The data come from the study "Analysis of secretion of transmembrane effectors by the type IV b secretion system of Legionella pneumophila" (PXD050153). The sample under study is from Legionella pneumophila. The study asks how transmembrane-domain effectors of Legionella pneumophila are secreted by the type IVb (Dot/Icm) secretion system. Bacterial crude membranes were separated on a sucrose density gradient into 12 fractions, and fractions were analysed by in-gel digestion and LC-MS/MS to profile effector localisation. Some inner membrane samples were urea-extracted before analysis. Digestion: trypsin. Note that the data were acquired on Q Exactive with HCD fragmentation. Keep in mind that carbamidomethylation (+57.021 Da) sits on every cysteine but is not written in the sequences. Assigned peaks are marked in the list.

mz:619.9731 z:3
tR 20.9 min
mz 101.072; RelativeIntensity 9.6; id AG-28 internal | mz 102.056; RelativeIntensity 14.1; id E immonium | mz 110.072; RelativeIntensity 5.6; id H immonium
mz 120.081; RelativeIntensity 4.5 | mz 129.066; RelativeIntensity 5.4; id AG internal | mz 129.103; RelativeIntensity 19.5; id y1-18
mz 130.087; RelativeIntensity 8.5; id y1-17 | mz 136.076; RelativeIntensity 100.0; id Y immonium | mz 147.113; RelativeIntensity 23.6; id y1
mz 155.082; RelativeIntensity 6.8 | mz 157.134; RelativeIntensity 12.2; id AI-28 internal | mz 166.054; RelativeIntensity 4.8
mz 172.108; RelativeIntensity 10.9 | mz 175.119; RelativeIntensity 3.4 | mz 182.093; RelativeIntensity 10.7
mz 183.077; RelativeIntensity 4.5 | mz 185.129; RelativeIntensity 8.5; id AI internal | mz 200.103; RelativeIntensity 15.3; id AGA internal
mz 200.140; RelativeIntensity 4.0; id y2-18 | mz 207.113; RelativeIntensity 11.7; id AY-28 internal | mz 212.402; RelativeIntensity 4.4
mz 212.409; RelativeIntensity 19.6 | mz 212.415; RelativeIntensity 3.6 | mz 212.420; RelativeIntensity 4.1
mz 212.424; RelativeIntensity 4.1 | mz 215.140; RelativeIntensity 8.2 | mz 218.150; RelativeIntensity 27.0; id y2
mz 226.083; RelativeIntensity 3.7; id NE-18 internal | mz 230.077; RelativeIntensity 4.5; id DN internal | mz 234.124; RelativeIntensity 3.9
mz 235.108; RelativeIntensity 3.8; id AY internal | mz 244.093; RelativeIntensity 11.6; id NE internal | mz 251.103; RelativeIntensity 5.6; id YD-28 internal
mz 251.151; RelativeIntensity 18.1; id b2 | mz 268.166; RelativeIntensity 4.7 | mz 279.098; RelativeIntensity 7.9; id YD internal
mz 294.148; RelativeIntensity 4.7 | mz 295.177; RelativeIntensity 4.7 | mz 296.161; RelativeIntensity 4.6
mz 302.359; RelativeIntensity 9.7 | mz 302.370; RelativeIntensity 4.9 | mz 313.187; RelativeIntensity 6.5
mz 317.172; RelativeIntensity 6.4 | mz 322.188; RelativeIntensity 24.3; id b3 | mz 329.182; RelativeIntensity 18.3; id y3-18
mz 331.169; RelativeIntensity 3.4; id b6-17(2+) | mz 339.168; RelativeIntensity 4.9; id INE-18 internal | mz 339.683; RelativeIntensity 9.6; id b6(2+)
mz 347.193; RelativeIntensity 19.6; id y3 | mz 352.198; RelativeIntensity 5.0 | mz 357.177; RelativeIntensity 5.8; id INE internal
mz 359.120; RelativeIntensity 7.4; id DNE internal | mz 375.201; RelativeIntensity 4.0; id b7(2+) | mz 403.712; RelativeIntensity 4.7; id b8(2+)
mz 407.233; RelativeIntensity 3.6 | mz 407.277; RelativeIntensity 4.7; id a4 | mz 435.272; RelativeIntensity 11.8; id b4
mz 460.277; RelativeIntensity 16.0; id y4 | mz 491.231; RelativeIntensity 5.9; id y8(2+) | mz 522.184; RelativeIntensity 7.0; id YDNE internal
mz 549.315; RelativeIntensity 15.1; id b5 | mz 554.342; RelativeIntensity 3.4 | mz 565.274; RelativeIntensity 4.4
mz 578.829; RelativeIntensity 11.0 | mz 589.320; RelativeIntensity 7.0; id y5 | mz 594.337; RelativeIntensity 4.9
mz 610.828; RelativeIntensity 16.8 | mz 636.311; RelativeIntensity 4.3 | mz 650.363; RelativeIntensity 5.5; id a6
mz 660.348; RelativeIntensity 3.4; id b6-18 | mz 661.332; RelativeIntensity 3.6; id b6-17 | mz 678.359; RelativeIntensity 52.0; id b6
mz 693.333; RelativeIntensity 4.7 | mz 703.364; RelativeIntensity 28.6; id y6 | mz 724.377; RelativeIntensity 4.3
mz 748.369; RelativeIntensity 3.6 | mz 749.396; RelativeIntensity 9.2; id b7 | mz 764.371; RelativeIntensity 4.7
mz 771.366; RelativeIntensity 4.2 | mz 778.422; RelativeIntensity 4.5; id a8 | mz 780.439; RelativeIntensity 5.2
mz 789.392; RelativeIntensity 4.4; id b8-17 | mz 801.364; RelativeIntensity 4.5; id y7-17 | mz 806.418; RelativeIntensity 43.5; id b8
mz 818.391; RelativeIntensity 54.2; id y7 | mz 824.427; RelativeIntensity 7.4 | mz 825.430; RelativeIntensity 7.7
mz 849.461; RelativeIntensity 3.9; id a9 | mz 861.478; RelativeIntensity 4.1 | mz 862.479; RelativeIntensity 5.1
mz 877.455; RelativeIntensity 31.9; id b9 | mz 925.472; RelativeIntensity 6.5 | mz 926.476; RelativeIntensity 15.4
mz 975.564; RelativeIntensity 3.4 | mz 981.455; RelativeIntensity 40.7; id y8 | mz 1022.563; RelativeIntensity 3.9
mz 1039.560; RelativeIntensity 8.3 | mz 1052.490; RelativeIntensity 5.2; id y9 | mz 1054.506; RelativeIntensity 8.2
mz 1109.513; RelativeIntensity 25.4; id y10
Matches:
1. LHAINEAGAYDNEIEAK - 99%
Mods: none
Calculated mass: 1856.8905 Da
Cleavages seen: 15 of 16
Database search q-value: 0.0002
Protein's organism: Legionella pneumophila
Neutral mass: 1856.897 Da
Specificity: one end was not made by the enzyme
Residues the ladder does not order: L1-H2